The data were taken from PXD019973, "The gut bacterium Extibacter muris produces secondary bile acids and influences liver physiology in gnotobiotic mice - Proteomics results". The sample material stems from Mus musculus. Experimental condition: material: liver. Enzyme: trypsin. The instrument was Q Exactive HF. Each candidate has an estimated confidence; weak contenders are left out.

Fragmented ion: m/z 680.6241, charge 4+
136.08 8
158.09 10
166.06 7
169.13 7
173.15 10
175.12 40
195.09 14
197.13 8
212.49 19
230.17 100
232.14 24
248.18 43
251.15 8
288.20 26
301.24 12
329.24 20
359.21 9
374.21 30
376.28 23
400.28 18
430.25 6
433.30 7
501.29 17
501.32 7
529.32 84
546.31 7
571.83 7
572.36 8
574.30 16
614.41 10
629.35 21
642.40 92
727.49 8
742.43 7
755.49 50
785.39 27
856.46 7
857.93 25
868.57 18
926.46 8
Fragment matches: 175.12 = y1, 374.21 = y3, 785.39 = y7, 571.83 = y8^2, 857.93 = y13^2, 926.46 = y14^2, 329.24 = b1, 400.28 = b2, 529.32 = b3, 642.40 = b4, 755.49 = b5, 868.57 = b6, 158.09 = y1-NH3, 301.24 = a1, 501.32 = a3, 614.41 = a4, 727.49 = a5, 195.09 = HG internal, 251.15 = LH internal, 230.17 = cleaved tag
Ranking:
- [+229.1629]-VAELILHGQEEEK[+229.1629]PAQDQAR | 0.99
Modified residues: a TMT 6/10/11-plex tag on the N-terminus and a TMT 6/10/11-plex tag on K13
Precursor error: -1.2 ppm
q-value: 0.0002
Protein: Protein Noxp20 (Fam114a1, Q9D281)
Residues: 466-485
Measured neutral mass: 2718.467 Da